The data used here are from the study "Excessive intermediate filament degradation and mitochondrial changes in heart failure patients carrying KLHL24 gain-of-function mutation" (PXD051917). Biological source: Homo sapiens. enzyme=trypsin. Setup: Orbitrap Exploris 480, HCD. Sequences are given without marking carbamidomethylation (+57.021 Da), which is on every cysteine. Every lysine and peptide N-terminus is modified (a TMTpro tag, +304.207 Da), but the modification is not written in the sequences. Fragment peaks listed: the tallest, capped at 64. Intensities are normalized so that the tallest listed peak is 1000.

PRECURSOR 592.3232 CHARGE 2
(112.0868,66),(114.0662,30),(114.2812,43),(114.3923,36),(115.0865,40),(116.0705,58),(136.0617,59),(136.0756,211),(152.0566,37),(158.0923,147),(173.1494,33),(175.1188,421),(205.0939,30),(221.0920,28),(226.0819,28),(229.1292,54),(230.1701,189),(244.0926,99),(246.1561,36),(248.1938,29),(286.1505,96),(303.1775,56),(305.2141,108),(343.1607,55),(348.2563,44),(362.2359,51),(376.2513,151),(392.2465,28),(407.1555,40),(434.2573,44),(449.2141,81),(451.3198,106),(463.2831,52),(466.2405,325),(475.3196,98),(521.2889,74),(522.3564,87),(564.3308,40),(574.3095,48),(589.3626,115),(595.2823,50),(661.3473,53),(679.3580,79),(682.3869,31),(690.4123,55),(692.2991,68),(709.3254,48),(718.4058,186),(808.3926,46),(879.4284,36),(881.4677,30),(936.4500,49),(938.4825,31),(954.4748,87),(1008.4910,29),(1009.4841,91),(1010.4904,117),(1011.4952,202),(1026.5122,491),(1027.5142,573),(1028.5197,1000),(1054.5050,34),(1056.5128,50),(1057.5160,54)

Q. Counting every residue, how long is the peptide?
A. It has 8 residues.

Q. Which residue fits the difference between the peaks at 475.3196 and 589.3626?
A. Observed 114.0430, residue mass 114.0429, matched to asparagine (N).

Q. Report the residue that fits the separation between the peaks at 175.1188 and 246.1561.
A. The distance between the peaks is 71.0373, which fits the residue mass of alanine (A), 71.0371.

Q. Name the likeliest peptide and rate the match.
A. AVNEYGAR
Certainty: very strong

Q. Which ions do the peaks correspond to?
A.
112.0868  R-NH3 immonium
136.0756  Y immonium
158.0923  y1-NH3
175.1188  y1
229.1292  y2-NH3
246.1561  y2
286.1505  y3-NH3
303.1775  y3
305.2141  intact tag
343.1607  internal-VNE
348.2563  a1
376.2513  b1
407.1555  internal-NEY
449.2141  y4-NH3
466.2405  y4
475.3196  b2
589.3626  b3
595.2823  y5
690.4123  a4
692.2991  y6-NH3
709.3254  y6
718.4058  b4
808.3926  y7
881.4677  b5
938.4825  b6

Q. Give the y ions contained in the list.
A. y1, y2, y3, y4, y5, y6 and y7.

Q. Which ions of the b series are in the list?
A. b1, b2, b3, b4, b5 and b6.

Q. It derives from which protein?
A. Striated muscle preferentially expressed protein kinase (SPEG, Q15772), residues 944 to 951.

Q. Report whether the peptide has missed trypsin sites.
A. Zero.